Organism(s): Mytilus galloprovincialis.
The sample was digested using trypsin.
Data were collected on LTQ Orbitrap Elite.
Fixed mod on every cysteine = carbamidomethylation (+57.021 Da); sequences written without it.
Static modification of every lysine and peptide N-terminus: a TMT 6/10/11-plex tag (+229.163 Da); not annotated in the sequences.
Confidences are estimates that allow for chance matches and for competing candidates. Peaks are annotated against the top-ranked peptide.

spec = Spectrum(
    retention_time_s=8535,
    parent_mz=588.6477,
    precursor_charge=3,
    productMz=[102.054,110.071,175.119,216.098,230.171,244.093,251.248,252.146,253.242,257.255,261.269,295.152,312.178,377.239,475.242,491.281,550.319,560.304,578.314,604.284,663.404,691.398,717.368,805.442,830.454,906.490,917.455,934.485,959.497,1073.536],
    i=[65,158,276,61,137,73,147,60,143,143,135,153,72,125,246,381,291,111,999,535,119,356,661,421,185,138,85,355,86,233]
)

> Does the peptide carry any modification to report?
No modification to report.

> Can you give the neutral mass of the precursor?
1762.921 Da, calculated as (m/z − 1.00728) × 3.

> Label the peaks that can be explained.
b3: 578.314
y5: 717.368
y4: 604.284
b5: 805.442
b2: 491.281
b4: 691.398
b6: 934.485
a3: 550.319
y1: 175.119
y3: 475.242
y8: 1073.536
y6: 830.454
imm H: 110.071
y2-NH3: 295.152
a6: 906.490
intact tag: 230.171
b1: 377.239
a4: 663.404
b3-H2O: 560.304
y7: 959.497
b6-NH3: 917.455
internal NE: 244.093
y2: 312.178
imm E: 102.054
internal NE-CO: 216.098

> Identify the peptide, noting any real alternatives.
FNSINELIEYHR
Chance of being right: 99%
Close rivals: none found

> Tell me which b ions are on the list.
b1, b2, b3, b4, b5 and b6.

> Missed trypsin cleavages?
None were missed.